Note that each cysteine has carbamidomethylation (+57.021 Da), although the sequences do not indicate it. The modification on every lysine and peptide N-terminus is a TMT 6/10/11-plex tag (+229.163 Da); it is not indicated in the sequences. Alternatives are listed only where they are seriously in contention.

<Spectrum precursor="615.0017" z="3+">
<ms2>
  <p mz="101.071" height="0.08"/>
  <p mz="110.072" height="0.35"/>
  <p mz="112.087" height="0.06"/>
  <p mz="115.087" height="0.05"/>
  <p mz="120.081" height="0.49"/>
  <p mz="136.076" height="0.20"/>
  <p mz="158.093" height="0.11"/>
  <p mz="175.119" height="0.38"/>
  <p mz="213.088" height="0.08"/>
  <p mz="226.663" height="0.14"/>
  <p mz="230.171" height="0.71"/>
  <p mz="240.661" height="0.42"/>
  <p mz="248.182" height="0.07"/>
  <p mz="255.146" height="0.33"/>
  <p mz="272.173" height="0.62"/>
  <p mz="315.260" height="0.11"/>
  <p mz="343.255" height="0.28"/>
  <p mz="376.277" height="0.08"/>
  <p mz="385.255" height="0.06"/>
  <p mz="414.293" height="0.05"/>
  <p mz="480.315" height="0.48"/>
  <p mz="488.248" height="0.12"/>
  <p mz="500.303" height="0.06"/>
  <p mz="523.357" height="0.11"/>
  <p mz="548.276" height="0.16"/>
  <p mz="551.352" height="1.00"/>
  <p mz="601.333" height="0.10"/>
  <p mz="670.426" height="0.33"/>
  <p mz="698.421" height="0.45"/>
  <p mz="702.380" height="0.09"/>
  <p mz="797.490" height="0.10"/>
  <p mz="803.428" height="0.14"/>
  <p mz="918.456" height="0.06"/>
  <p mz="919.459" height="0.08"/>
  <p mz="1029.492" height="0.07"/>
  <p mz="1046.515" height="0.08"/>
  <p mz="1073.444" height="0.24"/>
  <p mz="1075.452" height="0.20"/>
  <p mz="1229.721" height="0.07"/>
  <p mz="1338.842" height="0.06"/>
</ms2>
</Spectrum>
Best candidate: IHAFVQDTTLSEPR - 0.99
Elemental formula: C79[13C]4H132N21[15N]O25 | Monoisotopic mass: 1841.9839 Da | Matched intensity: 81% | Bonds covered: 12 of 13 | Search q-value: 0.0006 | Precursor neutral mass: 1841.983 Da | Residues whose order the peaks leave open: S11-E12
Annotated peaks: 101.071 = imm(Q), 110.072 = imm(H), 112.087 = imm(R-NH3), 120.081 = imm(F), 158.093 = y1-NH3, 175.119 = y1, 230.171 = tag ion, 240.661 = b2++, 255.146 = y2-NH3, 272.173 = y2, 315.260 = a1, 343.255 = b1, 480.315 = b2, 488.248 = y4, 523.357 = a3, 551.352 = b3, 601.333 = y5, 670.426 = a4, 698.421 = b4, 702.380 = y6, 797.490 = b5, 803.428 = y7, 918.456 = y8, 1029.492 = y9-NH3, 1046.515 = y9

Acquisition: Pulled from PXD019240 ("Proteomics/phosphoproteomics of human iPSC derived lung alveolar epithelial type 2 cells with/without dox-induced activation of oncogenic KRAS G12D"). The sample analysed here came from Homo sapiens. Recorded for this sample: strain: iPSC line with NKX2-1 GFP and SFTPC tdTomato reporters; material: iPSC-derived alveolar epithelial type 2 cells; genotype: doxycycline-inducible KRAS G12D in AAVS1; extract: whole proteome; tmt mix: doxycycline vs vehicle. The protease used was trypsin. Data acquired on Q Exactive HF-X. Charge deconvolution was applied to those fragments whose charge was readable.